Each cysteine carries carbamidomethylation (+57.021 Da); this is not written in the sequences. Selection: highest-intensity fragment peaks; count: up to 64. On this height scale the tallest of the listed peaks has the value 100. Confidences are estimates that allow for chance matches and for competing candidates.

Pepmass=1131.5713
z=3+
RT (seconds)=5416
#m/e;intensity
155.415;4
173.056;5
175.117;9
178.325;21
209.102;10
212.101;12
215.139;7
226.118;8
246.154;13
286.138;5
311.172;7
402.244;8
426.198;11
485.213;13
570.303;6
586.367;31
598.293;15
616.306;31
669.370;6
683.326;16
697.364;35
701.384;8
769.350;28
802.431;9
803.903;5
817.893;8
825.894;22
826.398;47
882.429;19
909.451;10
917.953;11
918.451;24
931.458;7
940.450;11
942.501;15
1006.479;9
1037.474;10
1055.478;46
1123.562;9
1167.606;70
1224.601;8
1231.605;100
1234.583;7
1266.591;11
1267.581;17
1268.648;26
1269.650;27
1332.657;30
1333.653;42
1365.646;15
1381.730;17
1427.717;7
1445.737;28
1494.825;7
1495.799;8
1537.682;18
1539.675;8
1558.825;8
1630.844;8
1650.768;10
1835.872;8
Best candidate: HAFELVENDPNVDGLLAILTPQGM[Oxidation]TDALGVAR, probability 99%
Mods: oxidation on M24; Elemental formula: C148H238N40O49S; Calculated mass: 3391.7082 Da; Precursor mass error: -4.8 ppm; Matched intensity: 87%; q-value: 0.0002; Precursor neutral mass: 3391.692 Da
Ions assigned: DG internal 173.056; y1 175.117; b2 209.102; PN internal 212.101; LT internal 215.139; PQ internal 226.118; y2 246.154; DGL internal 286.138; PNV internal 311.172; y4 402.244; DPNV internal 426.198; b4 485.213; a5 570.303; y6 586.367; b5 598.293; y12²⁺ 616.306; a6 669.370; b12²⁺ 683.326; b6 697.364; y7 701.384; b14²⁺ 769.350; y8 802.431; b15²⁺ 825.894; b7 826.398; b16²⁺ 882.429; b17-NH3²⁺ 909.451; b17²⁺ 917.953; y9-H2O 931.458; b8 940.450; y10-CH4SO 942.501; y10 1006.479; b9-H2O 1037.474; b9 1055.478; y12-CH4SO 1167.606; y12 1231.605; b11 1266.591; y13-CH4SO 1268.648; y13-CH4SO isotope 1269.650; y13 1332.657; y13 isotope 1333.653; b12 1365.646; y14-CH4SO 1381.730; y14-H2O 1427.717; y14 1445.737; y15-CH4SO 1494.825; b14 1537.682; y15 1558.825; b15 1650.768

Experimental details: Sampled organism(s): Methanococcus maripaludis. Strep-tagged bait proteins purified on Strep-Tactin resin; bait-containing fractions combined and processed (some as gel bands); LC-MS/MS on Orbitrap Fusion Lumos. Conditions of this sample: material: Strep-Tactin affinity-purified protein complexes. The digestion used trypsin. Run on Orbitrap Fusion Lumos.